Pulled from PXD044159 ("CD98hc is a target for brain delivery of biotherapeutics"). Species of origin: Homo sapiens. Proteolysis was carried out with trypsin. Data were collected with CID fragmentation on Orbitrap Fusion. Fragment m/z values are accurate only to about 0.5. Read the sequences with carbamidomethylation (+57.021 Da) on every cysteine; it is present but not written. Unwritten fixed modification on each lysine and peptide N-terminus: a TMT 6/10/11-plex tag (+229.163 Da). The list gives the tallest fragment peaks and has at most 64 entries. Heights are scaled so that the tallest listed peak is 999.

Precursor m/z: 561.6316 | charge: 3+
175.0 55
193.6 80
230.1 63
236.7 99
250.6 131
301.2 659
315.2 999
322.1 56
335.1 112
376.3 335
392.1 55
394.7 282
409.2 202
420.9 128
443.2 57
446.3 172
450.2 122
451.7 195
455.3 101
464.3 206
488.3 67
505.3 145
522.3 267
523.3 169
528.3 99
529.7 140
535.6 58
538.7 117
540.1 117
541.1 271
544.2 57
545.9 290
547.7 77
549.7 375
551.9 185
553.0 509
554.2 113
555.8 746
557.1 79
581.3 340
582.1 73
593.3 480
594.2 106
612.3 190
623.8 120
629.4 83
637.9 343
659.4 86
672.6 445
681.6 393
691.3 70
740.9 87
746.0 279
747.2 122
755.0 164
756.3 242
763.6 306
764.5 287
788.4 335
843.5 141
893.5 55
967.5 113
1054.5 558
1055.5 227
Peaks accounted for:
- 315.2: b3 2+
- 555.8: parent-H2O 3+
- 1054.5: y9
- 593.3: y5
- 681.6: b10 2+
- 637.9: b9 2+
- 581.3: b8 2+
- 545.9: b7 2+
- 746.0: b11-H2O 2+
- 522.3: y4
- 756.3: y6
- 1055.5: y9 iso1
- 464.3: b6 2+
- 409.2: y3
- 612.3: b3-NH3
- 755.0: b11 2+
- 505.3: y4-NH3
- 843.5: y7
- 250.6: b2 2+
- 420.9: b5 2+
- 594.2: y5 iso1
- 455.3: b6-H2O 2+
- 629.4: b3
- 193.6: b1 2+
- 322.1: y2
- 175.0: y1
- 392.1: y3-NH3
Match: RNEPNSYAISFR
Estimated probability: 99%
Modified residues: only the fixed ones
Molecular formula: C71[13C]4H116N21[15N]O22
Precursor mass error: -0.6 ppm
Backbone bonds with an ion: 10 of 11
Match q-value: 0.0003
From protein: 1-phosphatidylinositol 4,5-bisphosphate phosphodiesterase gamma-1 (PLCG1, P19174)
Position in protein: 696-707
Organism: Homo sapiens
Neutral mass: 1681.873 Da
Order not shown by the fragments: P4-N5